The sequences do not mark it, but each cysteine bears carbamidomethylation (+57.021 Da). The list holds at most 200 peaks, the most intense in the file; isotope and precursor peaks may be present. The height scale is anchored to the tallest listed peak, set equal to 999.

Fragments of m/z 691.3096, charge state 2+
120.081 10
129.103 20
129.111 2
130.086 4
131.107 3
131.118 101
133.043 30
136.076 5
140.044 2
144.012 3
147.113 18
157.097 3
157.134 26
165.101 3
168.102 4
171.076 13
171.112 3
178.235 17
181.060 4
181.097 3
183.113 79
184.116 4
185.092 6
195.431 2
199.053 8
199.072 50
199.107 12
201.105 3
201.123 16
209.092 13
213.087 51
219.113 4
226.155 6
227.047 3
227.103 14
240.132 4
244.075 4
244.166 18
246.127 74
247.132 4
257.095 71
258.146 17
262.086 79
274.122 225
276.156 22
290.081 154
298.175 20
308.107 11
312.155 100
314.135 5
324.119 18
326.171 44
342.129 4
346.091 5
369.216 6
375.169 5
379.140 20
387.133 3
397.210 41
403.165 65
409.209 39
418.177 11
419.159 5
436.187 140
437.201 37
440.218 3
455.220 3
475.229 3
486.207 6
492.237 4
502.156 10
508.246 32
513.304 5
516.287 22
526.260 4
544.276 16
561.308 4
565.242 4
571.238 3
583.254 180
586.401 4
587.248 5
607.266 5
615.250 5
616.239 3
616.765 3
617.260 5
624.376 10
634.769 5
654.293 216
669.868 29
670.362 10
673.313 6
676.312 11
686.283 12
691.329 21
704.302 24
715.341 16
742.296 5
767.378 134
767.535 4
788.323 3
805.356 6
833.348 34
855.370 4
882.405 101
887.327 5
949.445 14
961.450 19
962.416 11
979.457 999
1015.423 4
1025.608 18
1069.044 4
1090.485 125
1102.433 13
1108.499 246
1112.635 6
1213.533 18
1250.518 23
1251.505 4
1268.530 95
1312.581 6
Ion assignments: y(1) = 147.113, y(2) = 276.156, y(3) = 436.187, y(4) = 583.254, y(5) = 654.293, y(6) = 767.378, y(7) = 882.405, y(8) = 979.457, y(9) = 1108.499, y(10) = 1268.530, y(10)++ = 634.769, b(2) = 274.122, b(3) = 403.165, b(5) = 615.250, y(1)-H2O = 129.103, y(1)-NH3 = 130.086, y(2)-H2O = 258.146, y(3)-H2O = 418.177, y(3)-NH3 = 419.159, y(4)-H2O = 565.242, y(8)-H2O = 961.450, y(9)-H2O = 1090.485, y(10)-H2O = 1250.518, y(10)-NH3 = 1251.505, a(2) = 246.127, a(3) = 375.169, a(5) = 587.248, PD-CO internal = 185.092, EP-CO internal = 199.107, EP-H2O internal = 209.092, PD internal = 213.087, AF internal = 219.113, EP internal = 227.103, CE-CO internal = 262.086, CE internal = 290.081, FC internal = 308.107, EPD-H2O internal = 324.119, PDI internal = 326.171, EPD internal = 342.129, CEP internal = 387.133, PDIA internal = 397.210, PDIAF internal = 544.276, imm(F) = 120.081, imm(C(cam)) = 133.043, a(2) isotope = 247.132
Leading candidate: ICEPDIAFCEK
Estimated confidence: 99%
PTMs: only the fixed ones
Precursor error: -0.5 ppm
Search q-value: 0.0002
Protein match: Luciferin 4-monooxygenase-like (LOC113493425, A0A7E5VFZ4)
Protein's organism: Trichoplusia ni

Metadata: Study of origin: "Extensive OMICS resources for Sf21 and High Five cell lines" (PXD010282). Organisms in this study: Spodoptera frugiperda and Trichoplusia ni. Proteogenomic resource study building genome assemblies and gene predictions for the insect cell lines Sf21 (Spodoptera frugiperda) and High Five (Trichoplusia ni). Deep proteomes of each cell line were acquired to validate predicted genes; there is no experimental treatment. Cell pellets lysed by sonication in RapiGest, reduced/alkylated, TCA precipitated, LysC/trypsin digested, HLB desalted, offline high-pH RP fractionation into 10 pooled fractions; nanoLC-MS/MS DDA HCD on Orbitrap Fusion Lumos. Recorded for this sample: strain: High Five; material: cells; extract: tryptic peptides, high pH reversed-phase prefractionated; method: MaxQuant Andromeda peak list, HCD FTMS. The protease here was trypsin. Charge deconvolution was applied to those fragments whose charge was readable.